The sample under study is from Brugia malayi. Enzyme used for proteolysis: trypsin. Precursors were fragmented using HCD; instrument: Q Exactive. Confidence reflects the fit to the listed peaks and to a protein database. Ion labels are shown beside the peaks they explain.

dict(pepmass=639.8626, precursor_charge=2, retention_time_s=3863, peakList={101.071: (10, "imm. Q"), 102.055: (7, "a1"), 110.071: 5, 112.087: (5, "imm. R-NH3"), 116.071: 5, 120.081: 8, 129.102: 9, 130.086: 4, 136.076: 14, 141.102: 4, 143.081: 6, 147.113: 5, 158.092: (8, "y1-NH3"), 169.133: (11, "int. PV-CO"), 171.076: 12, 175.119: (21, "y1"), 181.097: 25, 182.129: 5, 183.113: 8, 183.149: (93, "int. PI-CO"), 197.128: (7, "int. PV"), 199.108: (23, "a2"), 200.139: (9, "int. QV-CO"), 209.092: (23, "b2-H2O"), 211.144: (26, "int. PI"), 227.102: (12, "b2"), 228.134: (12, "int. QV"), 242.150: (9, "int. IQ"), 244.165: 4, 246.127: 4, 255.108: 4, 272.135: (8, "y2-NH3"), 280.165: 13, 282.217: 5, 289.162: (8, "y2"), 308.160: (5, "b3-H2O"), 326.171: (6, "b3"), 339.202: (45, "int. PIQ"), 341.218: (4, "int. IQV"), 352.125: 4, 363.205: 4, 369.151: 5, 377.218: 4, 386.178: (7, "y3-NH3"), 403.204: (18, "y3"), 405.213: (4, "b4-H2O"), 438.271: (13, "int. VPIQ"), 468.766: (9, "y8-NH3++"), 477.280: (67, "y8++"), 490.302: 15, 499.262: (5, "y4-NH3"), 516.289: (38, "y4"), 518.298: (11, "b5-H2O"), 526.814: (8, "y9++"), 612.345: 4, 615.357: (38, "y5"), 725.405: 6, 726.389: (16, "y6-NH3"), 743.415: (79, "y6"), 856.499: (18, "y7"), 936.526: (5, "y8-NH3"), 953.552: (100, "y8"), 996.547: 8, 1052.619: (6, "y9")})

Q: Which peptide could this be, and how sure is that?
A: {"EPVPIQVLNNR": "99%"}

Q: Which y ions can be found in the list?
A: y1, y2, y3, y4, y5, y6, y7, y8 and y9.

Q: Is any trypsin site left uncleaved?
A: None present.